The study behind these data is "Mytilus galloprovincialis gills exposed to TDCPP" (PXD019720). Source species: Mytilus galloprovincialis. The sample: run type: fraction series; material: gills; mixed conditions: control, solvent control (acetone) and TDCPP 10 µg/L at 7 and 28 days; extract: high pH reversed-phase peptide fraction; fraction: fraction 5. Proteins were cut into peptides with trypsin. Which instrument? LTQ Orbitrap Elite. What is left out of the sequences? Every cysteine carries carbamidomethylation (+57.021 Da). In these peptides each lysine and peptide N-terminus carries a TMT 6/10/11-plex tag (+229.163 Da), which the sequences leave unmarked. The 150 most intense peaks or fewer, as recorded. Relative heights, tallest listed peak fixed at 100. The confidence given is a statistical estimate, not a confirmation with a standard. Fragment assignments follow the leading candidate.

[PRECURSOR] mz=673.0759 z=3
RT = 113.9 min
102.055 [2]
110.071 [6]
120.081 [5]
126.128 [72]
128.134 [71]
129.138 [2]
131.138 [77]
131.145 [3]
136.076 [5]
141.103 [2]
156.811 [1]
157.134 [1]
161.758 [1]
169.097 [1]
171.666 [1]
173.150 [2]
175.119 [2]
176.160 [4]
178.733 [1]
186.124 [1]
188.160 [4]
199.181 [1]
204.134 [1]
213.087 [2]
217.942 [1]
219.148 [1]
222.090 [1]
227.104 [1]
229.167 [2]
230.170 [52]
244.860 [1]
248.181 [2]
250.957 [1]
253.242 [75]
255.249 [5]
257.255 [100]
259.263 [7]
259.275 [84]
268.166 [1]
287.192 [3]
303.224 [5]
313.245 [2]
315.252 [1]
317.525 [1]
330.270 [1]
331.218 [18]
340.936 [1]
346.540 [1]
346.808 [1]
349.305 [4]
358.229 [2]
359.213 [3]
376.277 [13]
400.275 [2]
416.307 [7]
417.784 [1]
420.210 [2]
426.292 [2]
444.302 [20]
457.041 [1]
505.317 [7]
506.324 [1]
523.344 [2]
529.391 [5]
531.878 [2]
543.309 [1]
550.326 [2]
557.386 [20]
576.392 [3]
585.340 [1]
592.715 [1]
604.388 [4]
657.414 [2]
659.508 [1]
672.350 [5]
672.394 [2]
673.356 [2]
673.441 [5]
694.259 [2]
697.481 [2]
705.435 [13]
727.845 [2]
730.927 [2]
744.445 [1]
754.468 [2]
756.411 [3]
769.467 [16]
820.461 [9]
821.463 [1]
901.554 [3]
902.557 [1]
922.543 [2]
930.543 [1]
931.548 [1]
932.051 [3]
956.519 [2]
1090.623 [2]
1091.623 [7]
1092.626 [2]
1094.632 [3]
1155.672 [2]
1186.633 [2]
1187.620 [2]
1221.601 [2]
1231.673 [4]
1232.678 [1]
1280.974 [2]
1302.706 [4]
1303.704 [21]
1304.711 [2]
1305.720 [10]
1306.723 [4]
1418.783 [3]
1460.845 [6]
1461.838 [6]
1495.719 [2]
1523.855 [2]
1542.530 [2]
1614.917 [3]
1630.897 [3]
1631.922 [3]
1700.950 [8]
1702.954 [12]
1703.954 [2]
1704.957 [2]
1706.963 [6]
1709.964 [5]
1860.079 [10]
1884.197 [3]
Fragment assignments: 376.277 y(1) +K, 505.317 y(2) +E, 604.388 y(3) +V, 705.435 y(4) +T, 820.461 y(5) +D, 1460.845 y(9), 730.927 y(9)++, 331.218 b(1) +T, 444.302 b(2) +L, 557.386 b(3) +L, 769.467 b(5) +PD, 426.292 b(2)-H2O, 303.224 a(1), 416.307 a(2), 529.391 a(3), 756.411 internal-PDAKD, 102.055 E immonium, 230.170 cleaved tag, 126.128 tag reporter, 128.134 tag reporter, 129.138 tag reporter, 131.138 tag reporter, 131.145 tag reporter, 506.324 y(2) iso1, 821.463 y(5) iso1, 1461.838 y(9) iso1
Leading candidate: TLLPDAKDTVEK (confidence 0.99)
Chemical formula: C82[13C]12H160N17[15N]3O27
Calculated monoisotopic mass: 2016.2075 Da
Precursor error: -0.8 ppm
Backbone bonds with an ion: 9 of 11
Protein: Uncharacterized protein (MGAL_10B033650, A0A8B6G177)
Residues: 283-294
Taxon: Mytilus galloprovincialis
Observed mass: 2016.206 Da
Residues whose order the peaks leave open: P4-D5, A6-K7